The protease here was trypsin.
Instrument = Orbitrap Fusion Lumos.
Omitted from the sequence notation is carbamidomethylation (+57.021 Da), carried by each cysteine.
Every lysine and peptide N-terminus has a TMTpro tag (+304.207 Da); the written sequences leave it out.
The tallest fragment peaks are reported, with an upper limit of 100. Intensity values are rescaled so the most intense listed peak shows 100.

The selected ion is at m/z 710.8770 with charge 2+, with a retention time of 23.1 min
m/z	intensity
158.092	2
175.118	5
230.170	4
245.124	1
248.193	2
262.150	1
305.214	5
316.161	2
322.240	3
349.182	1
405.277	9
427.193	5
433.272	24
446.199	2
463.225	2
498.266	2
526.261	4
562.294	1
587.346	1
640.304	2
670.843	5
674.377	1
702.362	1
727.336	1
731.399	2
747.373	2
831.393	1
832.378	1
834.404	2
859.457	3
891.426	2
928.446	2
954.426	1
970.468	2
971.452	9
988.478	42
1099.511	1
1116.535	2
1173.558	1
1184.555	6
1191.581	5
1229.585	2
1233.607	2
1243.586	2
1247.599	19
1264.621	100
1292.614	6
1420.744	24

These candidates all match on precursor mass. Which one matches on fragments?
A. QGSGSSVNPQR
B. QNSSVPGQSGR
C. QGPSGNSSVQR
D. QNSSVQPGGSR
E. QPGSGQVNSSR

Select E (QPGSGQVNSSR).

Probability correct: 99%
Marked peaks: 175.118 (y1); 262.150 (y2); 349.182 (y3); 463.225 (y4); 562.294 (y5); 747.373 (y7); 834.404 (y8); 891.426 (y9); 988.478 (y10); 433.272 (b1); 587.346 (b3); 674.377 (b4); 731.399 (b5); 859.457 (b6); 158.092 (y1-17); 245.124 (y2-17); 446.199 (y4-17); 970.468 (y10-18); 971.452 (y10-17); 405.277 (a1); 702.362 (precursor-17^2); 1420.744 (precursor); 427.193 (internal-PGSGQ); 526.261 (internal-PGSGQV); 305.214 (whole tag)